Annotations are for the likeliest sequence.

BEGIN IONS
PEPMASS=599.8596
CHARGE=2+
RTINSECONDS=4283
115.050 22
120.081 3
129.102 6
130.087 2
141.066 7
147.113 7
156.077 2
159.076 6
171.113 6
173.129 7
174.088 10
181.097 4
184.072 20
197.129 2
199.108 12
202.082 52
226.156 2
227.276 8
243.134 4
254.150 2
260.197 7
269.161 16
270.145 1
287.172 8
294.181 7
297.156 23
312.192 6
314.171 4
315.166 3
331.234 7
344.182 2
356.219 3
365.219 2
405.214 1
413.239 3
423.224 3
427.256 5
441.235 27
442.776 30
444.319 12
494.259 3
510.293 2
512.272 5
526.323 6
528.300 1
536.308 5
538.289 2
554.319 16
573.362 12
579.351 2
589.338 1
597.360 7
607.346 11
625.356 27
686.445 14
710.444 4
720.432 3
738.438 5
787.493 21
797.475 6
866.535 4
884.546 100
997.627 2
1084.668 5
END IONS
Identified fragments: 147.113 y1 +K, 260.197 y2 +L, 331.234 y3 +A, 444.319 y4 +L, 573.362 y5 +E, 686.445 y6 +I, 787.493 y7 +T, 884.546 y8 +P, 442.776 y8^2, 997.627 y9 +L, 1084.668 y10 +S, 115.050 b1 +(+43.01)-A, 202.082 b2 +S, 315.166 b3 +L, 129.102 y1-H2O, 130.087 y1-NH3, 866.535 y8-H2O, 184.072 b2-H2O, 297.156 b3-H2O, 174.088 a2, 287.172 a3, 171.113 int. PT-CO, 181.097 int. PT-H2O, 199.108 int. PT, 243.134 int. IE, 294.181 int. LPT-H2O, 312.192 int. LPT, 314.171 int. ELA, 344.182 int. TIE, 356.219 int. IEL, 427.256 int. IELA, 441.235 int. PTIE, 554.319 int. PTIEL, 625.356 int. PTIELA
Suggested sequence: (+43.01)-ASLPTIELALK
Estimated confidence: strong
Alternatives: n/a
Modifications: carbamylation on the N-terminus
Elemental formula: C54H95N13O17
Monoisotopic mass: 1197.6969 Da
Precursor error: +6.5 ppm
Intensity explained: 79%
Backbone bonds with an ion: 10 of 10
Precursor neutral mass: 1197.705 Da
Order not fixed by the main ion series: none

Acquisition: Protease: trypsin. Dissociation method: HCD.